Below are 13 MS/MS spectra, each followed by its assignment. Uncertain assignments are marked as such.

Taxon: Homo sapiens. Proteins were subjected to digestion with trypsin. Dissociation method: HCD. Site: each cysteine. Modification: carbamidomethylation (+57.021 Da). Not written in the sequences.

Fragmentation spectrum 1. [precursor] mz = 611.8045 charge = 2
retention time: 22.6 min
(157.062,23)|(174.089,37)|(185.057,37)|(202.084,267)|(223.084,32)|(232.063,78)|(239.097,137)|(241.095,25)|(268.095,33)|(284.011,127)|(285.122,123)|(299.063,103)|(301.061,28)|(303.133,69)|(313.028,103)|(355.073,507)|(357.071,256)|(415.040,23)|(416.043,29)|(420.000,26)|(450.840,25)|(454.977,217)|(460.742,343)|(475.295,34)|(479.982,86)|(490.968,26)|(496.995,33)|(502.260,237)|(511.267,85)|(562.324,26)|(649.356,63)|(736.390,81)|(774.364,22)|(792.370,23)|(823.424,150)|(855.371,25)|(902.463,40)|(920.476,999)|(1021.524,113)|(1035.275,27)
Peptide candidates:
1) NSTPSSSSSLQK, probability 99%
Calculated mass: 1221.5837 Da
Error: +8.8 ppm
Source protein: Sentrin-specific protease 1 (SENP1, Q9P0U3)
Neutral mass: 1221.594 Da
Order taken from the database: N1-S2, S9-K12
Fragment matches: a2 174.089; b2-NH3 185.057; b2 202.084; b3-H2O 285.122; b3 303.133; y9++ 460.742; y4 475.295; y10-H2O++ 502.260; y10++ 511.267; y5 562.324; y6 649.356; y7 736.390; y8 823.424; y9-H2O 902.463; y9 920.476; y10 1021.524

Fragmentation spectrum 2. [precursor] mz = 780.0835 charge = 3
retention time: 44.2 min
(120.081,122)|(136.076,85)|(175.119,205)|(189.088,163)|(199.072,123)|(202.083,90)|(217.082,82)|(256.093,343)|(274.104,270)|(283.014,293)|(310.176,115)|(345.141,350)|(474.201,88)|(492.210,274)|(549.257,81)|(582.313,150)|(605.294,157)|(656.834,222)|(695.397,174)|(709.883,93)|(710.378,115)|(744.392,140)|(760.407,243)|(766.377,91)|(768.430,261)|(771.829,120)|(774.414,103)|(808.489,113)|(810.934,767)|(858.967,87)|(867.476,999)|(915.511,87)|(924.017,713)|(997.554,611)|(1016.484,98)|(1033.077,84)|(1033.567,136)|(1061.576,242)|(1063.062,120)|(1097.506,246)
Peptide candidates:
1) DTGAFLLTTTERSHLLAAQHR, probability 99%
Calculated mass: 2337.2189 Da
Error: +4.2 ppm
Source protein: Docking protein 3 (DOK3, Q7L591)
Neutral mass: 2337.229 Da
Order taken from the database: D1-T2, T10-L15, A17-H20
Fragment matches: Imm-F 120.081; y1 175.119; a2 189.088; b2-H2O 199.072; b2 217.082; b3-H2O 256.093; b3 274.104; b4 345.141; b5-H2O 474.201; b5 492.210; y5 582.313; b6 605.294; y6 695.397; y12++ 709.883; y12++ 13C 710.378; y13++ 760.407; parent-NH3+++ 774.414; y14++ 810.934; y15-NH3++ 858.967; y15++ 867.476; y16-NH3++ 915.511; y16++ 924.017; y17++ 997.554; y18++ 1033.077; y19++ 1061.576

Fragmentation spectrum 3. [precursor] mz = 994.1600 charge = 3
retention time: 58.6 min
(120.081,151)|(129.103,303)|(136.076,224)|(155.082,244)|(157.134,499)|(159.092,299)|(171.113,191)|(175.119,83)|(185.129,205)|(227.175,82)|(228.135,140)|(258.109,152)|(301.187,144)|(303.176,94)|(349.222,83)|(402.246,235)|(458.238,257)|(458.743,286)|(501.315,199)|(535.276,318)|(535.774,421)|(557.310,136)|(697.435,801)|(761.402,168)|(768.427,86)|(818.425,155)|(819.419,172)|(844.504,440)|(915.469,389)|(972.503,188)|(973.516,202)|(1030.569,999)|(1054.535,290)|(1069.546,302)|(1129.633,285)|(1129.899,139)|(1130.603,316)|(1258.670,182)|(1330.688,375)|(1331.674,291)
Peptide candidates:
1) GLVPMEENSIYSSWQEVGEFPVVVQR with an M+1 precursor, probability 90%
Calculated mass: 2978.4484 Da
Source protein: Docking protein 3 (DOK3, Q7L591)
Neutral mass: 2979.458 Da (M+1 peak)
Order taken from the database: G1-L2, V3-Q15, G18-E19, P21-V22
Fragment matches: Imm-F 120.081; Imm-Y 136.076; Imm-W 159.092; b2 171.113; y1 175.119; internal VQ 228.135; internal QE 258.109; y2 303.176; y6++ 349.222; y3 402.246; y4 501.315; y6 697.435; y7 844.504; y9 1030.569; y10 1129.633; y11 1258.670

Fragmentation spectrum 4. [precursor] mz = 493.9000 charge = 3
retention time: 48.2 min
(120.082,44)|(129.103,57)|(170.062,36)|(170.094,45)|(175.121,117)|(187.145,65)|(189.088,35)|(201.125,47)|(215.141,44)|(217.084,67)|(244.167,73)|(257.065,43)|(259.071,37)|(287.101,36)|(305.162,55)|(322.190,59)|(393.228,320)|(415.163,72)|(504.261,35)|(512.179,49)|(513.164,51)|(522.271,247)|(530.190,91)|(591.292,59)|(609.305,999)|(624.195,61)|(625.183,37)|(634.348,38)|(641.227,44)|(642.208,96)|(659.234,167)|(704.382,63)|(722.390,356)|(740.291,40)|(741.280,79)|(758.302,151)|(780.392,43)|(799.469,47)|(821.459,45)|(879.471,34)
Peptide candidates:
1) N[+0.9840]GNQDEVLSEAFR, probability 90%
2) NGN[+0.9840]QDEVLSEAFR, probability 10%
Too few site-determining ions to place the modification firmly.
Calculated mass: 1478.6638 Da
Error: +9.7 ppm
Source protein: Sentrin-specific protease 1 (SENP1, Q9P0U3)
Neutral mass: 1478.678 Da
Order taken from the database: N1-N3
Fragment matches (first sequence): Imm-F 120.082; y1 175.121; internal SE-CO 189.088; internal LS 201.125; internal SE 217.084; b3 287.101; y2-NH3 305.162; y2 322.190; y3 393.228; b4 415.163; y4-H2O 504.261; b5-H2O 512.179; b5-NH3 513.164; y4 522.271; b5 530.190; y5-H2O 591.292; y5 609.305; b6-H2O 641.227; b6-NH3 642.208; b6 659.234; y6-H2O 704.382; y6 722.390; b7-H2O 740.291; b7-NH3 741.280; b7 758.302; y7 821.459

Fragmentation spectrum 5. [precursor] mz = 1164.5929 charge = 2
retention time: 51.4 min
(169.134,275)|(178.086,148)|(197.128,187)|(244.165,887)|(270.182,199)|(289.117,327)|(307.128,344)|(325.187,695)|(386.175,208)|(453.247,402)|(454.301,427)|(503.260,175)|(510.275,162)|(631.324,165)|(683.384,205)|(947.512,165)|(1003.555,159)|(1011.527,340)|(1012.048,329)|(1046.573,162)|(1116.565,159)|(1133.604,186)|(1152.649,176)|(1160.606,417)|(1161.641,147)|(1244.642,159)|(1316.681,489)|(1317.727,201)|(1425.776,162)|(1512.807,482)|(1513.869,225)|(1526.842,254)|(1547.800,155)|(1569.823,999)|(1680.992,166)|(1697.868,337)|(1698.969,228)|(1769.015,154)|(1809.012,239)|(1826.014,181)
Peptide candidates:
1) [+42.0106]-YTPVQQGPVGVNVTYGGDPIPK, probability 90%
Calculated mass: 2327.1798 Da
Error: -3.7 ppm
Source protein: Filamin-A (FLNA, P21333)
Neutral mass: 2327.171 Da
Order taken from the database: Y1-T2, P3-Q5, P8-V9, G10-V11, N12-D18, P19-I20, P21-K22
Fragment matches: internal PV-CO 169.134; a1 178.086; internal PV 197.128; y2 244.165; b2-H2O 289.117; b2 307.128; internal PVQ 325.187; b3-H2O 386.175; internal PVQQ 453.247; y4 454.301; y20++ 1011.527; y11 1160.606; y13 1316.681; y15 1512.807; y16 1569.823; y17 1697.868

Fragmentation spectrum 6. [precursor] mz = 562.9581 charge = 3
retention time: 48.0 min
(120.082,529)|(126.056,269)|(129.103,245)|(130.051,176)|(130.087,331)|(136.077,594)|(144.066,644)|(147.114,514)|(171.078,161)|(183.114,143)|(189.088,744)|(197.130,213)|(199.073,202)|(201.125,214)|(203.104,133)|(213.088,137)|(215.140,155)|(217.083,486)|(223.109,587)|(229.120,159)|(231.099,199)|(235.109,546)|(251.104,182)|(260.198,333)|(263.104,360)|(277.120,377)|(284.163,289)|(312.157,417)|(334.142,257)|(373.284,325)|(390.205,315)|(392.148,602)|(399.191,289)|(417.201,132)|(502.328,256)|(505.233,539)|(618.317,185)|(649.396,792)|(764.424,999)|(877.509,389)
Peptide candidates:
1) DTISYTELDFELIK, probability 99%
Calculated mass: 1685.8400 Da
Error: +7.4 ppm
Source protein: Olfactomedin-4 (OLFM4, Q6UX06)
Neutral mass: 1685.852 Da
Order taken from the database: D1-T2, I3-S4, Y5-E7
Fragment matches: Imm-F 120.082; y1-H2O 129.103; y1-NH3 130.087; Imm-Y 136.077; y1 147.114; internal IS-H2O 183.114; a2 189.088; internal TI-H2O 197.130; b2-H2O 199.073; internal IS 201.125; internal TE-CO 203.104; internal TE-H2O 213.088; internal TI 215.140; b2 217.083; internal SY-CO 223.109; internal LD 229.120; internal TE 231.099; internal DF-CO 235.109; internal SY 251.104; y2 260.198; internal DF 263.104; internal FE 277.120; b3-H2O 312.157; y3 373.284; internal FEL 390.205; internal DFE 392.148; b4-H2O 399.191; b4 417.201; y4 502.328; internal ELDF 505.233; y5 649.396; y6 764.424; y7 877.509

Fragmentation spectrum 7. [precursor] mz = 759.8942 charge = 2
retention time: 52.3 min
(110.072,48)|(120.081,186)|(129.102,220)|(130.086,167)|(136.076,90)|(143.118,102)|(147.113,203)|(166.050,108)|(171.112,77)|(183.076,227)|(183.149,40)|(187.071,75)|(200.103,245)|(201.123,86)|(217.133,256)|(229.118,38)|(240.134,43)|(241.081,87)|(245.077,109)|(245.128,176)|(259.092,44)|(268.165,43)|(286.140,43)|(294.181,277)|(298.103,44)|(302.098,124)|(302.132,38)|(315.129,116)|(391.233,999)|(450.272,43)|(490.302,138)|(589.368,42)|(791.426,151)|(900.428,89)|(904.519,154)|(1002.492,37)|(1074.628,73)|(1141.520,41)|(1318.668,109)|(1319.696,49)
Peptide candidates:
1) AQDEGLLSDVVPFK with an M+1 precursor, probability 90%
Calculated mass: 1516.7773 Da
Source protein: Trifunctional enzyme subunit beta, mitochondrial (HADHB, P55084)
Neutral mass: 1517.774 Da (M+1 peak)
Order taken from the database: A1-Q2, G5-L6, S8-D9
Fragment matches: Imm-F 120.081; y1-H2O 129.102; y1-NH3 130.086; internal GL-CO 143.118; y1 147.113; internal GL 171.112; b2-NH3 183.076; internal EG 187.071; b2 200.103; internal LS 201.123; internal PF-CO 217.133; internal DE 245.077; internal PF 245.128; y2 294.181; b3-NH3 298.103; internal DEG 302.098; internal SDV 302.132; b3 315.129; y3 391.233; y4 490.302; y5 589.368; y7 791.426; y8 904.519; y10 1074.628

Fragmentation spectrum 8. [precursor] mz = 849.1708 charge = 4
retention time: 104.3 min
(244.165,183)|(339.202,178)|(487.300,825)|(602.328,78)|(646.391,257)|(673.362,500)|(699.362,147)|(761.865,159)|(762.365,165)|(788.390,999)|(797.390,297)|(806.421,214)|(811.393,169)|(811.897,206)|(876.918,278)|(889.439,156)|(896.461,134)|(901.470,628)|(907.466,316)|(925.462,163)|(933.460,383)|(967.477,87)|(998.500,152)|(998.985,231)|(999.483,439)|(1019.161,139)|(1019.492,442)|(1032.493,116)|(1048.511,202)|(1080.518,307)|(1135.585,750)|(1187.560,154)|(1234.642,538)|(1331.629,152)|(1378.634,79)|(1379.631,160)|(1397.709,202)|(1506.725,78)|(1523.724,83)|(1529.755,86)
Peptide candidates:
1) LPQPPICTIDVYMIMVKCWM[+15.9949]IDADSRPK, probability 90%
2) PLQPPICTIDVYMIMVKCWM[+15.9949]IDADSRPK, probability 5%
The peaks leave doubt about the order of one residue pair.
Calculated mass: 3392.6463 Da
Error: +2.3 ppm
Source protein: Epidermal growth factor receptor (EGFR, P00533)
Neutral mass: 3392.654 Da
Order taken from the database: L1-Q3, P4-I6, K17-W19, S25-R26, P27-K28
Fragment matches (first sequence): y2 244.165; b3 339.202; y4 487.300; y5 602.328; b6 646.391; y6 673.362; y12++ 761.865; y12++ 13C 762.365; y7 788.390; b7 806.421; y13++ 811.393; y13++ 13C 811.897; y14++ 876.918; y8 901.470; b8 907.466; y15++ 933.460; y16++ 998.985; y16++ 13C 999.483; y25+++ 1019.161; y25+++ 13C 1019.492; y9 1048.511; y17++ 1080.518; b10 1135.585; y19++ 1187.560; b11 1234.642; b12 1397.709

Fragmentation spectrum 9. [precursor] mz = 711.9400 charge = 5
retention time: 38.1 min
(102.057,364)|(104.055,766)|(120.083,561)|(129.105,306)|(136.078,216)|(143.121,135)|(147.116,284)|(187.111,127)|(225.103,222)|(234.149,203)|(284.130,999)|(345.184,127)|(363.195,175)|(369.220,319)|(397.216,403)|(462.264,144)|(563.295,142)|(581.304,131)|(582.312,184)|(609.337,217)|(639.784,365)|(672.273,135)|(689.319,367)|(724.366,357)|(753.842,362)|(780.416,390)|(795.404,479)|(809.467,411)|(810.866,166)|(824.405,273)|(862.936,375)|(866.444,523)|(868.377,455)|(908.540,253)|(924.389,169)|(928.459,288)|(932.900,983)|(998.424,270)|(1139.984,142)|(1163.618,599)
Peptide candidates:
1) PLLEKSHCIAEVEN[+0.9840]DEMPADLPSLAADFVESK, probability 35%
2) PLLEKSHCIAEVENDEMPADLPSLAADFVESK with an M+1 precursor, probability 25%
3) something else, probability 40%
The extra dalton could be deamidation or an isotope peak.
Neutral mass: 3554.664 Da
Fragment matches (first sequence): Imm-E 102.057; Imm-M 104.055; Imm-F 120.083; y1-H2O 129.105; y1 147.116; y2 234.149; internal PAD 284.130; y3-H2O 345.184; y3 363.195; internal PSLA 369.220; internal PADL 397.216; y4 462.264; internal PADLPS 581.304; y11++ 582.312; y5 609.337; y6 724.366; y15++ 780.416; y7 795.404; y8 866.444; y11 1163.618

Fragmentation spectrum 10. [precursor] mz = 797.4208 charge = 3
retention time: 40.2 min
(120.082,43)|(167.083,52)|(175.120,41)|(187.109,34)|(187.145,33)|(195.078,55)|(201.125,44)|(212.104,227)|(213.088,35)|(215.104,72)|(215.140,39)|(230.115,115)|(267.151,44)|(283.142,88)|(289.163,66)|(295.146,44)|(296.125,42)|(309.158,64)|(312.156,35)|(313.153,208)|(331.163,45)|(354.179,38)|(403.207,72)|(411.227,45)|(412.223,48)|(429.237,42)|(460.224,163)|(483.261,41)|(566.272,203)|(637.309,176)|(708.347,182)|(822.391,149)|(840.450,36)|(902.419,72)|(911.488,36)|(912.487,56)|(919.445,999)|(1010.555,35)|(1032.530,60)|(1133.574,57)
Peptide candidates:
1) VN[+0.9840]LTTNTIAVTQTLPNAAYNNR, probability 99%
Calculated mass: 2389.2238 Da
Error: +7.0 ppm
Source protein: Olfactomedin-4 (OLFM4, Q6UX06)
Neutral mass: 2389.241 Da
Order taken from the database: V1-N2, L3-T4, T5-Q12
Fragment matches: y1 175.120; a2 187.109; internal LT-CO 187.145; internal VT 201.125; internal PN 212.104; b2 215.104; internal LT 215.140; internal TQ 230.115; internal PNA 283.142; y2 289.163; internal TQT-H2O 313.153; internal TQT 331.163; internal PNAA 354.179; y3 403.207; b4-H2O 411.227; b4 429.237; y8++ 460.224; y4 566.272; y5 637.309; y6 708.347; y7 822.391; b8-H2O 840.450; y8-NH3 902.419; b9-H2O 911.488; y8 919.445; b10-H2O 1010.555; y9 1032.530; y10 1133.574

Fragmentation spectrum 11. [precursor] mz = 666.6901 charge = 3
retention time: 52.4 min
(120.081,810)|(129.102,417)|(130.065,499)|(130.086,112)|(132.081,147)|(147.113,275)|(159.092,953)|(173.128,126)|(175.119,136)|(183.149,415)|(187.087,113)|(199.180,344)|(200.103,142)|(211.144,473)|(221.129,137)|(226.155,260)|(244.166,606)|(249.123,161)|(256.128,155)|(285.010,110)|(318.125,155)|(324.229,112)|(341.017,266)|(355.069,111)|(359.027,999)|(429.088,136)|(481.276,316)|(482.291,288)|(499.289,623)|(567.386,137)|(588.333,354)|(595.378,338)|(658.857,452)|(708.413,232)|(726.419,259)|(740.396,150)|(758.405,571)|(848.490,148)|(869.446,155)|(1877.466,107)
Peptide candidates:
1) PLLTGLMWAQQGTTPGTPK with an M+1 precursor, probability 90%
Calculated mass: 1996.0452 Da
Source protein: Mannosyl-oligosaccharide glucosidase (MOGS, Q13724)
Neutral mass: 1997.048 Da (M+1 peak)
Order taken from the database: P1-L2, T4-G5, W8-Q11, G12-T14, P15-T17
Fragment matches: y1-H2O 129.102; y1-NH3 130.086; y1 147.113; Imm-W 159.092; a2 183.149; internal AQ 200.103; b2 211.144; y2-H2O 226.155; y2 244.166; internal TPG 256.128; internal MW 318.125; b3 324.229; y5-H2O 481.276; b5 482.291; y5 499.289; a6 567.386; b6 595.378; b7-H2O 708.413; b7 726.419; y8-H2O 740.396; y8 758.405; y9-NH3 869.446

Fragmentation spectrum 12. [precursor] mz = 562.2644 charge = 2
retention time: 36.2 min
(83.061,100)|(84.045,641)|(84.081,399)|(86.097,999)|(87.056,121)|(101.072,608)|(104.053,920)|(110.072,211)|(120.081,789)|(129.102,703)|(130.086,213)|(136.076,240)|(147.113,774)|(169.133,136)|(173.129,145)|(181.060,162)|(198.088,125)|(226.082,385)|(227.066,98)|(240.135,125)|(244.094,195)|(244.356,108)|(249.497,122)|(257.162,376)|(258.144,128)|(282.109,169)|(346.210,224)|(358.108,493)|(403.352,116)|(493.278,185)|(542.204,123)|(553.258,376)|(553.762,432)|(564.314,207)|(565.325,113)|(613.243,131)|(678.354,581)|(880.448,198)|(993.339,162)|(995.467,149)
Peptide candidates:
1) QDMANAFAQK, probability 99%
Calculated mass: 1122.5128 Da
Error: +1.3 ppm
Source protein: Engulfment and cell motility protein 2 (ELMO2, Q96JJ3)
Neutral mass: 1122.514 Da
Order taken from the database: M3-A4, A8-Q9
Fragment matches: Imm-Q-NH3 84.045; Imm-K-NH3 84.081; Imm-N 87.056; a1 101.072; Imm-M 104.053; Imm-F 120.081; y1-H2O 129.102; y1-NH3 130.086; y1 147.113; b2-H2O 226.082; b2-NH3 227.066; b2 244.094; y2-H2O 257.162; y2-NH3 258.144; y3 346.210; b3-NH3 358.108; y4 493.278; b5-H2O 542.204; parent-H2O++ 553.258; parent-H2O++ 13C 553.762; y5 564.314; b6-H2O 613.243; y6 678.354; y8 880.448; y9 995.467

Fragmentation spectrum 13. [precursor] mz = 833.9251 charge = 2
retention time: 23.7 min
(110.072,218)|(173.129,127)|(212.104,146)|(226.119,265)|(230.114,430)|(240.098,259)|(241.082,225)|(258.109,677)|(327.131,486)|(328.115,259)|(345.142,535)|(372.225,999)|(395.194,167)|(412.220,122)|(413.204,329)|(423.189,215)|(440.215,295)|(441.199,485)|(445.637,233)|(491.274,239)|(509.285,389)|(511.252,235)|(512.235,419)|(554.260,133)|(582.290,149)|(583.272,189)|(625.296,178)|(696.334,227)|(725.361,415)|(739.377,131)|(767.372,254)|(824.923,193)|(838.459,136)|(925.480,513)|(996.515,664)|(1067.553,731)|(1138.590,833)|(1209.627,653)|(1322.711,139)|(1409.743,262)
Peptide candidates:
1) QESLAAAASISEHPQK, probability 99%
Calculated mass: 1665.8322 Da
Error: +2.1 ppm
Neutral mass: 1665.836 Da
Order taken from the database: Q1-E2, S9-I10, S11-E12, P14-K16
Fragment matches: Imm-H 110.072; internal PQ 226.119; a2 230.114; b2-H2O 240.098; b2-NH3 241.082; b2 258.109; b3-H2O 327.131; b3-NH3 328.115; b3 345.142; y3 372.225; b4-H2O 440.215; b4-NH3 441.199; y4-H2O 491.274; y4 509.285; b5-H2O 511.252; b5-NH3 512.235; b6-H2O 582.290; b6-NH3 583.272; y6 725.361; parent-H2O++ 824.923; y8 925.480; y9 996.515; y10 1067.553; y11 1138.590; y12 1209.627; y13 1322.711; y14 1409.743